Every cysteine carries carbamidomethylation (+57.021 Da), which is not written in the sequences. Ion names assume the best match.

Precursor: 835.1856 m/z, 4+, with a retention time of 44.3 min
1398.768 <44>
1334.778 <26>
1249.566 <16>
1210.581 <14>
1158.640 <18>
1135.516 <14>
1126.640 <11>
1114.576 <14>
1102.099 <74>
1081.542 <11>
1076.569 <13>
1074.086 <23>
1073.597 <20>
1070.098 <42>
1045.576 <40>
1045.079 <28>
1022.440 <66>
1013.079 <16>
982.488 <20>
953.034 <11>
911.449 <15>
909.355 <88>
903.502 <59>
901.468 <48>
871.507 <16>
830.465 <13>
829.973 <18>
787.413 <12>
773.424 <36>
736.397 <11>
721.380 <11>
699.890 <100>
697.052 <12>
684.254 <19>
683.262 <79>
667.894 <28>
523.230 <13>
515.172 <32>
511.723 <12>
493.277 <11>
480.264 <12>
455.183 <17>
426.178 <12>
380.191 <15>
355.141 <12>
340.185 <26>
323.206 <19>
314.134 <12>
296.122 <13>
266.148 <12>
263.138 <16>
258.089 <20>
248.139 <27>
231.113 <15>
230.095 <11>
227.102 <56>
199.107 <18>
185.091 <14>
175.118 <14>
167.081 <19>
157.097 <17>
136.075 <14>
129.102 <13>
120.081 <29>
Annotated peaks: {"120.081": "F immonium", "157.097": "int PS-CO", "167.081": "int PS-H2O", "175.118": "y1", "185.091": "int PS", "199.107": "int PE-CO", "227.102": "int PE", "230.095": "a2", "258.089": "b2", "266.148": "int PAP", "323.206": "int PPK", "340.185": "int PEL", "355.141": "b3", "426.178": "int PCPA", "515.172": "b4", "523.230": "int PPCPA", "667.894": "y12-CH4SO^2+", "683.262": "b6", "697.052": "y18^3+", "699.890": "y12^2+", "736.397": "y6", "773.424": "y13^2+", "829.973": "y14^2+", "903.502": "y15^2+", "909.355": "b8", "953.034": "y16^2+", "1013.079": "y18-CH4SO^2+", "1022.440": "b9", "1045.079": "y18^2+", "1045.576": "y18^2+ isotope", "1070.098": "y20-CH4SO^2+", "1073.597": "y19^2+", "1076.569": "y9", "1102.099": "y20^2+", "1126.640": "y21-CH4SO^2+", "1135.516": "b10", "1158.640": "y21^2+", "1249.566": "b12", "1334.778": "y12-CH4SO", "1398.768": "y12"}
Peptide call: CPPCPAPELLGGPSVFLFPPKPKDTLM(ox)ISR [0.85]; alternatively PCPCPAPELLGGPSVFLFPPKPKDTLM(ox)ISR [0.10]
Two adjacent residues could be the other way round.
Matched intensity: 75%; Backbone bonds with an ion: 17 of 29; Observed mass: 3336.713 Da; Order taken from the database: C1-P2, P5-A6, P7-E8, P13-S14, P19-K21, P22-D24, T25-S29

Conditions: The sample was taken from Homo sapiens. The sample: material: urine; clinical group: healthy; extract: protein fraction (ultrafiltration retentate, digested); fraction: fraction 6; method: LC-MS/MS, Q Exactive. The fragmentation method was HCD.